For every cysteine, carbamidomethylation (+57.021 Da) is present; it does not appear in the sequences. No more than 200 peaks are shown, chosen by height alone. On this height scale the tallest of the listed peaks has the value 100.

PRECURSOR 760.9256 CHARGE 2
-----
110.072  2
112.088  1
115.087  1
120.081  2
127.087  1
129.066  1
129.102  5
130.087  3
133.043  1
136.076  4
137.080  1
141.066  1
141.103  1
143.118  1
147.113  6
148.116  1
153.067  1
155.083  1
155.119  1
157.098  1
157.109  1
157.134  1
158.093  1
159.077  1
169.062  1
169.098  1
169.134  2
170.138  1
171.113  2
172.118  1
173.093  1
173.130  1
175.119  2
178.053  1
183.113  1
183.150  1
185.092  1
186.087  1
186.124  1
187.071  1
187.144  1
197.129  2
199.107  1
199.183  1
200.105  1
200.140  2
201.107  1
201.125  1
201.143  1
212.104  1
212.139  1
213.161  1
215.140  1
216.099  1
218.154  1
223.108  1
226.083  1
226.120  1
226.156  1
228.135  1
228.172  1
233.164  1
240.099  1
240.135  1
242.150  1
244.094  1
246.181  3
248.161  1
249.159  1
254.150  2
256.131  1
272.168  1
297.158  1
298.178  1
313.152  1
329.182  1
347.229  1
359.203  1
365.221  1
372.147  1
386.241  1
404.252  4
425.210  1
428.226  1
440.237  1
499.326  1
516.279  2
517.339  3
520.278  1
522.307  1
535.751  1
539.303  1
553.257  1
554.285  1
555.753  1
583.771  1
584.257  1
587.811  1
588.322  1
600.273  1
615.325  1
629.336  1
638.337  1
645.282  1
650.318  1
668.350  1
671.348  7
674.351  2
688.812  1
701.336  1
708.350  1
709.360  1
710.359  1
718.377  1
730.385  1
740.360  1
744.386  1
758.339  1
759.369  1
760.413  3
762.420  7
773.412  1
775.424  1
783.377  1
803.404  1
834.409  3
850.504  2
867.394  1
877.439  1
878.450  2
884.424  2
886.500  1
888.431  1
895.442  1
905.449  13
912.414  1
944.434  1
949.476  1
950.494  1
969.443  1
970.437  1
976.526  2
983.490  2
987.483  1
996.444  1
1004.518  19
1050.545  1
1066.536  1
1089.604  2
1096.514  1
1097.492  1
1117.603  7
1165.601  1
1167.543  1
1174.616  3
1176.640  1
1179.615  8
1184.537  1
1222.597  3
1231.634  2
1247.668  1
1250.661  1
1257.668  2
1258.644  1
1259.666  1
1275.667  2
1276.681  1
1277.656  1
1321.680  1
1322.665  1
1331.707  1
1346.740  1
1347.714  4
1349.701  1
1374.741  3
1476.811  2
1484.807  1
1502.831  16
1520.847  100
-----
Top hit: RANITDYAVLGTVK (prob. 99%)
PTMs: none
Molecular formula: C67H113N19O21
Monoisotopic mass: 1519.8358 Da
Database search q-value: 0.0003
Neutral mass: 1519.837 Da
Order not fixed by the main ion series: R1-D6
Assignments: 112.09: immonium R-NH3, 129.10: y1-H2O, 130.09: y1-NH3, 136.08: immonium Y, 137.08: immonium Y isotope, 147.11: y1, 148.12: y1 isotope, 228.17: y2-H2O, 246.18: y2, 329.18: internal-NIT, 347.23: y3, 386.24: y4-H2O, 404.25: y4, 499.33: y5-H2O, 517.34: y5, 587.81: b11²⁺, 629.34: b12-H2O²⁺, 638.34: b12²⁺, 671.35: b6, 834.41: b7, 850.50: y8, 905.45: b8, 976.53: a9, 987.48: b9-NH3, 1004.52: b9, 1089.60: a10, 1117.60: b10, 1174.62: b11, 1247.67: a12, 1257.67: b12-H2O, 1258.64: b12-NH3, 1275.67: b12, 1346.74: y13-H2O, 1347.71: y13-NH3, 1374.74: b13, 1520.85: precursor

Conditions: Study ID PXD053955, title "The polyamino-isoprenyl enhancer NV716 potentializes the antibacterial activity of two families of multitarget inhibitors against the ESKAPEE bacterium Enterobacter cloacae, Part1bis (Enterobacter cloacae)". In terms of species, the sample is from Enterobacter cloacae. Experimental condition: strain: ATCC 23355; material: cell lysate; extract: streptavidin enrichment of click-labelled proteins. The digest was prepared with trypsin. The instrument in this experiment was Q Exactive Plus. Fragments with a clear isotope pattern were recalculated as singly charged ions.